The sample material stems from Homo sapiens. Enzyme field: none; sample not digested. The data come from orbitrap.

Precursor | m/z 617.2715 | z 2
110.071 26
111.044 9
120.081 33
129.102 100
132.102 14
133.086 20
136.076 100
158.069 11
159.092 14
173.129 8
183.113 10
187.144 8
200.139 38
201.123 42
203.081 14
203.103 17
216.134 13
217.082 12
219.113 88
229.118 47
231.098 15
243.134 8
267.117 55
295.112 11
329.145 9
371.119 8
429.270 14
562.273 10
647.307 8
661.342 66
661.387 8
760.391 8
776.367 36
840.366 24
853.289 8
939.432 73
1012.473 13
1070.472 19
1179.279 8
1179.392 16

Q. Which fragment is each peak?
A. 661.342 -> y5, 776.367 -> y6, 939.432 -> y7, 1070.472 -> y8, 295.112 -> b2, 267.117 -> a2, 136.076 -> imm Y, 159.092 -> imm W

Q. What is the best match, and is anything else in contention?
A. YMYDWNSRV
Probability: 0.99

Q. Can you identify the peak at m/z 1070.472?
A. What appears at m/z 1070.472 is y8, namely the last 8 residues (MYDWNSRV), charge 1+.

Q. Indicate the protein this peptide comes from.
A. CASP8 and FADD-like apoptosis regulator (CFLAR, O15519), residues 449 to 457.

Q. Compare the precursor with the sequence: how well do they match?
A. Using the theoretical m/z of 617.2715, one obtains an error of 0.0 ppm.

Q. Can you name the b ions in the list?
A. b2.